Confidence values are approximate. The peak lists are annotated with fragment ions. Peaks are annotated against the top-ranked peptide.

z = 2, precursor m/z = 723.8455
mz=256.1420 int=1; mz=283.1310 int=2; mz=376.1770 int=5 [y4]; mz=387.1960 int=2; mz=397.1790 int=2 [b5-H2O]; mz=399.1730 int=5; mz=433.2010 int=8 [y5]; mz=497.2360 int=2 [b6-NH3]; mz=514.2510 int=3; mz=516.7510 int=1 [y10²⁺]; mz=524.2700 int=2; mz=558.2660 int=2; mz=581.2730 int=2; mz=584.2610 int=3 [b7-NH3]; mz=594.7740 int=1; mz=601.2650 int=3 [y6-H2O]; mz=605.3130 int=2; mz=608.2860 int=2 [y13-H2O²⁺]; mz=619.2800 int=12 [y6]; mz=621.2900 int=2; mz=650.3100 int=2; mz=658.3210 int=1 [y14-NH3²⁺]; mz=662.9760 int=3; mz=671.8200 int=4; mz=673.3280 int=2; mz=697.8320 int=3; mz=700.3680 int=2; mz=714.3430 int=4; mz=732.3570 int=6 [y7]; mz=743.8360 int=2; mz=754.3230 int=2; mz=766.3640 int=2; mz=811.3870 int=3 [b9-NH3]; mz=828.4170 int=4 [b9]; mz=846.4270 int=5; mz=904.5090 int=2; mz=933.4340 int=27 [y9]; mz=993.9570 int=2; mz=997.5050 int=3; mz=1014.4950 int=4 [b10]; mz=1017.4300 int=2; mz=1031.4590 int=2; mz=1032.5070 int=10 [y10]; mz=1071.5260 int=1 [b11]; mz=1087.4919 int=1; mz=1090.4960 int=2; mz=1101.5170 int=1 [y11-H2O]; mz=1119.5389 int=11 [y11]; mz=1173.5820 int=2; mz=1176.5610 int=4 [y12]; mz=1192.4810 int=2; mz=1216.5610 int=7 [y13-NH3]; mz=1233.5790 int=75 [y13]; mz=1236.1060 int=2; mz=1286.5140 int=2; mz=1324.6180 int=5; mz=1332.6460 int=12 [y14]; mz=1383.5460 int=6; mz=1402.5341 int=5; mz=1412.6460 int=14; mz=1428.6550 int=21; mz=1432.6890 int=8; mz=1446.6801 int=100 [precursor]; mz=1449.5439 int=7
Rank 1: NVGGSVSNLWGGGDK (very strong, 99%)
Modified residues: none | Bonds covered: 10 of 14 | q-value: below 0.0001 | Neutral mass: 1445.676 Da | Residues the ladder does not order: S7-N8, G12-K15

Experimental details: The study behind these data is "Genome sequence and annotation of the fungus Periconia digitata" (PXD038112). Species of origin: Periconia digitata. Conditions of this sample: strain: Y3 (CNCM I-4278); material: mycelium. The sample was digested using trypsin. Spectra from timsTOF Pro.